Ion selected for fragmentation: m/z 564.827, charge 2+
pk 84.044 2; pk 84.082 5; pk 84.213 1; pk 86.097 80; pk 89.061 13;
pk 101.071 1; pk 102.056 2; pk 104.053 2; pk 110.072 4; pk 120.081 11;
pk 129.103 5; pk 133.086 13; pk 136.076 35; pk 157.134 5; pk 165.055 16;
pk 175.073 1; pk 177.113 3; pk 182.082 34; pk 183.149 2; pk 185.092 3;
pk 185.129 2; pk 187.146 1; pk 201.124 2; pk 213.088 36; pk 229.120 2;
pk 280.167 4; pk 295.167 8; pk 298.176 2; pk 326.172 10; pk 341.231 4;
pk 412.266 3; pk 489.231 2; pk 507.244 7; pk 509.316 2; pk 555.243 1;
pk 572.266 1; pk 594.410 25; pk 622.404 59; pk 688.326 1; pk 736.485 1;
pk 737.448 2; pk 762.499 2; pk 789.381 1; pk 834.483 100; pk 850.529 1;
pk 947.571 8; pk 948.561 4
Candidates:
1) AIRAPLPDLY (99%)
PTMs: none
Formula: C53H85N13O14
Explained intensity: 80%
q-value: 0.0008
Taxon: Homo sapiens
Precursor neutral mass: 1127.639 Da
Order not fixed by the main ion series: A1-I2, P7-D8
Annotation: imm(L/I) = 86.097, imm(Y) = 136.076, a(2) = 157.134, y(1) = 182.082, internal PD-CO = 185.092, b(2) = 185.129, internal DL-CO = 201.124, internal PD = 213.088, internal DL = 229.120, y(2) = 295.167, internal LPD = 326.172, b(3) = 341.231, b(4) = 412.266, y(4)-H2O = 489.231, y(4) = 507.244, b(5) = 509.316, a(6) = 594.410, b(6) = 622.404, b(8) = 834.483, b(9) = 947.571

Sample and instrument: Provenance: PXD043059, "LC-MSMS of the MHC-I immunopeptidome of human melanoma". Taxonomy: Homo sapiens. Experimental condition: extract: MHC class I immunoprecipitated peptides. Undigested sample; no protease applied. For these measurements the instrument was orbitrap.